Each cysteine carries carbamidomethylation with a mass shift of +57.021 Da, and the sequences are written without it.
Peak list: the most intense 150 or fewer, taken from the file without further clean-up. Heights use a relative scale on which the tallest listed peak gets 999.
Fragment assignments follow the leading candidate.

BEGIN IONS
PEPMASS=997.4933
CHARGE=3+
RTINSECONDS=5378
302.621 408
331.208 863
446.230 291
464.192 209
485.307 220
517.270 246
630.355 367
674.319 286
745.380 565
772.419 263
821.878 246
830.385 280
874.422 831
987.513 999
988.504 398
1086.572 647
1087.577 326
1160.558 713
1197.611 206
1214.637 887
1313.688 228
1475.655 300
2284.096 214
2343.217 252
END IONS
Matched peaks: 331.21 (y3 +GVR) | 446.23 (y4 +D) | 517.27 (y5 +A) | 630.36 (y6 +L) | 745.38 (y7 +D) | 874.42 (y8 +E) | 987.51 (y9 +L) | 1086.57 (y10 +V) | 1214.64 (y11 +Q) | 1313.69 (y12 +V) | 485.31 (b5) | 772.42 (b8 +TDA) | 1160.56 (b11 +CID) | 1475.66 (b13 +WE) | 1197.61 (y11-NH3) | 830.39 (b15-H2O++) | 1087.58 (y10 isotope)
Peptide call: KGVSITDACIDWETTVQVLEDLADGVR (confidence 0.99)
Modified residues: only the fixed ones
Chemical formula: C128H208N34O46S
Calculated monoisotopic mass: 2989.4703 Da
Explained intensity: 80%
Bonds covered: 14 of 26
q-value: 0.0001
Protein match: Phospho-2-dehydro-3-deoxyheptonate aldolase (ASPBRDRAFT_137439, A0A1L9U532)

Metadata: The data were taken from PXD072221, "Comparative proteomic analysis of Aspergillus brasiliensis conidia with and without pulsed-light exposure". Biological source: Aspergillus brasiliensis CBS 101740. Recorded for this sample: strain: CBS 101740; material: conidia; treatment: pulsed light; dose: 1.24 J/cm2. Digestion of the proteins employed trypsin. Instrument: Q Exactive HF.